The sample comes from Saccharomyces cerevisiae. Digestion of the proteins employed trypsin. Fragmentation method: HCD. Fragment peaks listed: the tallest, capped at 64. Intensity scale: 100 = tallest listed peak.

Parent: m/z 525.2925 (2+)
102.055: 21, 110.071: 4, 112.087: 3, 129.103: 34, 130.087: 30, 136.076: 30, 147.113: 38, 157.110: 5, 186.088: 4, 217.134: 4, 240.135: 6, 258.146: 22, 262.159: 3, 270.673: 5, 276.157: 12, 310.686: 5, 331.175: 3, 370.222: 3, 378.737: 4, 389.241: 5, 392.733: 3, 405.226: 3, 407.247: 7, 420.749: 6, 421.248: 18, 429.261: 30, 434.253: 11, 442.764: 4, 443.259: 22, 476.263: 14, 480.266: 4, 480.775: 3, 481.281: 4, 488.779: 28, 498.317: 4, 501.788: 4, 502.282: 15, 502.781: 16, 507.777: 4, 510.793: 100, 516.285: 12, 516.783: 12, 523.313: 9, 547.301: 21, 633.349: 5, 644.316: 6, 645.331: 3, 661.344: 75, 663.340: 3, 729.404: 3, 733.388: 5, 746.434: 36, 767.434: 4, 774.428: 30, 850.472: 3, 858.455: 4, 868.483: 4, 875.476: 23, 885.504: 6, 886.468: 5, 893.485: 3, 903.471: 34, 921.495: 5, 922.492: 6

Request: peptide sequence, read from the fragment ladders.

Charge 2+ and m/z 525.2925 put the neutral mass of the precursor at 1048.570 Da.

With water plus a proton (19.018) as the starting point, the y ladder from the C-terminus reads:
y1 147.113: +128.095 = K
y2 276.157: +129.044 = E
y3 389.241: +113.084 = L/I
MH+ minus the last y ion: 660.34 = a gap of unknown composition

From a start of one proton (1.007), the b ions read from the N-terminal end:
b ion 405.226: +404.219 = a gap of unknown composition
b ion 476.263: +71.037 = A
b ion 547.301: +71.038 = A
b ion 661.344: +114.043 = N
b ion 774.428: +113.084 = L/I
b ion 903.471: +129.043 = E
The last b ion falls 128.10 short of MH+ minus water, which corresponds to K

Reading, N- to C-terminus: <404.219>AANLEK (unresolved stretches are given as masses). I and L are not distinguished.

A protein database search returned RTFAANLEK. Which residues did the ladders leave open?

Gap 404.219 -> RTF (404.217)
Whole peptide: calculated 1048.567 Da, measured 1048.570.

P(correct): 0.99
Explained peaks: 147.113 y1, 276.157 y2, 389.241 y3, 405.226 b3, 476.263 b4, 547.301 b5, 661.344 b6, 331.175 b6++, 774.428 b7, 903.471 b8, 129.103 y1-H2O, 130.087 y1-NH3, 258.146 y2-H2O, 644.316 b6-NH3, 633.349 a6, 746.434 a7, 875.476 a8, 516.285 parent-H2O++, 516.783 parent-NH3++, 186.088 int AN, 102.055 immonium E, 112.087 immonium R-NH3